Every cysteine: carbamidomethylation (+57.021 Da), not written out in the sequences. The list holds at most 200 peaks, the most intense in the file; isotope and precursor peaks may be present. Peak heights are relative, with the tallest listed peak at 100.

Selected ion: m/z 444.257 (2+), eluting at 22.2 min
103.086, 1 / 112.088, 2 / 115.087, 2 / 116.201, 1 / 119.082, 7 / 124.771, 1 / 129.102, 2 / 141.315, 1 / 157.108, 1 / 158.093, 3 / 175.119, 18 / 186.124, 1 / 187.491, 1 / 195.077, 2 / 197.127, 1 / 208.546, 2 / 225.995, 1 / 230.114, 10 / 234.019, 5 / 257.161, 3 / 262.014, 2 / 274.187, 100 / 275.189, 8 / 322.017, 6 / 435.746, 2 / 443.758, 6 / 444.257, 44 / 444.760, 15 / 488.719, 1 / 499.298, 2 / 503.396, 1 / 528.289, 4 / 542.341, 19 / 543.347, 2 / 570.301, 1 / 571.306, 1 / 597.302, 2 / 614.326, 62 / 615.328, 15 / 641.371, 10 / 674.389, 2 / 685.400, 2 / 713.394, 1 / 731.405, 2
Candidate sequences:
  TQLRDVR 0.85
  something else 0.15
PTMs: none | Bonds covered: 4 of 6 | Source protein: Laminin subunit alpha-5 (LAMA5, O15230) | Species: Homo sapiens | Order not shown by the fragments: T1-Q2, L3-R4
Identified fragments: 274.19 y(2), 614.33 b(5), 444.26 precursor^2, 175.12 y(1), 444.76 precursor^2 M+1, 615.33 b(5) M+1, 641.37 y(5)-NH3, 230.11 b(2), 275.19 y(2) M+1, 528.29 y(4)-NH3, 257.16 y(2)-NH3, 158.09 y(1)-NH3, 499.30 b(4), 112.09 imm. R-NH3, 597.30 b(5)-NH3, 435.75 precursor-NH3^2, 685.40 a(6), 157.11 y(1)-H2O, 713.39 b(6)

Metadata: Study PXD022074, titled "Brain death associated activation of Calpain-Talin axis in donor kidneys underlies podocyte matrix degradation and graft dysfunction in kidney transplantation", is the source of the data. Material from Homo sapiens was analysed. Recorded for this sample: run type: fraction series; material: kidney cortex biopsy, pooled; fraction: gel slice 02. Digest: trypsin. Instrument for these spectra: Q Exactive HF.